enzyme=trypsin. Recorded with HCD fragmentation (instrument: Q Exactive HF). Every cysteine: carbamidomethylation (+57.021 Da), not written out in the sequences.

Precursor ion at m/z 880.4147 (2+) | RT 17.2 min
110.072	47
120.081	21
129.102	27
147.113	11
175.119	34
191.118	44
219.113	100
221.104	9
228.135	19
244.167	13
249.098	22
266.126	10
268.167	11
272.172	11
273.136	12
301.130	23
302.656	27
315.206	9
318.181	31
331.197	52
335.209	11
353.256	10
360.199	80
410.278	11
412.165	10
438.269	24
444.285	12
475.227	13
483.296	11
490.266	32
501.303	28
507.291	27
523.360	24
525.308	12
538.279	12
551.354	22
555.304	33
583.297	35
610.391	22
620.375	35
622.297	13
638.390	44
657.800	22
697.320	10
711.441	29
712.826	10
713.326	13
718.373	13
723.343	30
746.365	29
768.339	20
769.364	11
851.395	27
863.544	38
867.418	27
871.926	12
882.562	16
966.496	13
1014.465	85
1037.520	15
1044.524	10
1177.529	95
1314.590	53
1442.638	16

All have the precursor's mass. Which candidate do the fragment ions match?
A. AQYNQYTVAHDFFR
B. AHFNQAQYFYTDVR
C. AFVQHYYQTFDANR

Option C. Matches (b and y ions) = 2 for A, 2 for B and 15 for C.

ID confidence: 99%
Fragment annotation: [(219.113, "b2"), (1177.529, "y9"), (1014.465, "y8"), (360.199, "y3"), (1314.590, "y10"), (110.072, "imm H"), (191.118, "a2"), (583.297, "b5"), (175.119, "y1"), (555.304, "a5"), (318.181, "b3"), (723.343, "y6"), (746.365, "b6"), (851.395, "y7"), (301.130, "int(HY)"), (657.800, "y10++"), (120.081, "imm F"), (228.135, "int(VQ)"), (1442.638, "y11"), (622.297, "y5"), (718.373, "a6"), (475.227, "y4"), (713.326, "y11-H2O++ isotope"), (273.136, "int(HY-CO)"), (266.126, "int(QH)"), (712.826, "y11-H2O++")]